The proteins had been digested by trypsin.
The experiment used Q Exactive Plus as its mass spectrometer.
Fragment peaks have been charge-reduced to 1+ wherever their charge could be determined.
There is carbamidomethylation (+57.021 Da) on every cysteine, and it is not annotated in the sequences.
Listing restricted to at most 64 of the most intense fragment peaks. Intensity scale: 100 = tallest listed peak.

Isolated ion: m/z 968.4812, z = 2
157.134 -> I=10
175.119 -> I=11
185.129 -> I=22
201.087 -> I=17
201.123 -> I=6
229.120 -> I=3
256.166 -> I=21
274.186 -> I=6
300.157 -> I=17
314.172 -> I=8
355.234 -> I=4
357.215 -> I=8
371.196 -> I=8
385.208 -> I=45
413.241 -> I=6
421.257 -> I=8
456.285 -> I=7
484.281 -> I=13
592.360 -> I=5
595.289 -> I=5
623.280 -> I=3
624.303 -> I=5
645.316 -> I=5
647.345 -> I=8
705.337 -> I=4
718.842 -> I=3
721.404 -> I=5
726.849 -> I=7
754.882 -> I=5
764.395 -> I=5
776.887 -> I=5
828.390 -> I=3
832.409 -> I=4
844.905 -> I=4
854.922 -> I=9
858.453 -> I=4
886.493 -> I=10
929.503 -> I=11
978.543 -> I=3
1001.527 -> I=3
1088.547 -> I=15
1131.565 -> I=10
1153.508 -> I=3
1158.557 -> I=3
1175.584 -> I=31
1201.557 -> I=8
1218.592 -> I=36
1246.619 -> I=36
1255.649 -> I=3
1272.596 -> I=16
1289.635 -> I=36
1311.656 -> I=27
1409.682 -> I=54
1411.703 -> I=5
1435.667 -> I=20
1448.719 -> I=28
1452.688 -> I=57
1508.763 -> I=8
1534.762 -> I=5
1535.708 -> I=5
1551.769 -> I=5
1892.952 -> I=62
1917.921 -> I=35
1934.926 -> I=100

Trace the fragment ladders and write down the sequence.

At charge 2+, a precursor m/z of 968.4812 gives a neutral mass of 1934.948 Da.

From the C-terminus, the y series, with water plus one proton (19.018) as its origin:
y1 175.119: +156.101 = R
y2 274.186: +99.067 = V
y3 421.257: +147.071 = F
y4 592.360: +171.103 = K(+43.01)
y5 721.404: +129.044 = E
y6 858.453: +137.049 = H
y7 929.503: +71.050 = A
y9 1131.565: +202.062 = a gap that could be A + M, or D + S
y10 1218.592: +87.027 = S
y11 1289.635: +71.043 = A
y12 1452.688: +163.053 = Y
y13 1551.769: +99.081 = V
Last y ion to MH+: 384.19 = a gap (residues unknown)

b ions read from the N-terminal end; the starting point is a proton (1.007):
b2 185.129: +184.122 = a gap that could be A + L/I
b3 256.166: +71.037 = A
b4 385.208: +129.042 = E
b5 484.281: +99.073 = V
b6 647.345: +163.064 = Y

From these steps alone: {184.122}AEVYAS{202.062}AHEK(carb)FVR.

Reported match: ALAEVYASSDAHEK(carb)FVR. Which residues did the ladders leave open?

AL weighs 184.121, for the gap of 184.122.
SD weighs 202.059, for the gap of 202.062.
The peptide's calculated mass is 1934.949 Da.

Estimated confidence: high
Marked peaks: 157.134 (a2), 175.119 (y1), 185.129 (b2), 256.166 (b3), 274.186 (y2), 300.157 (int. AEV), 314.172 (int. LAE), 357.215 (a4), 385.208 (b4), 413.241 (int. LAEV), 421.257 (y3), 456.285 (a5), 484.281 (b5), 592.360 (y4), 645.316 (y11²⁺), 647.345 (b6), 721.404 (y5), 726.849 (y12²⁺), 858.453 (y6), 929.503 (y7), 1131.565 (y9), 1201.557 (y10-NH3), 1218.592 (y10), 1272.596 (y11-NH3), 1289.635 (y11), 1435.667 (y12-NH3), 1452.688 (y12), 1551.769 (y13)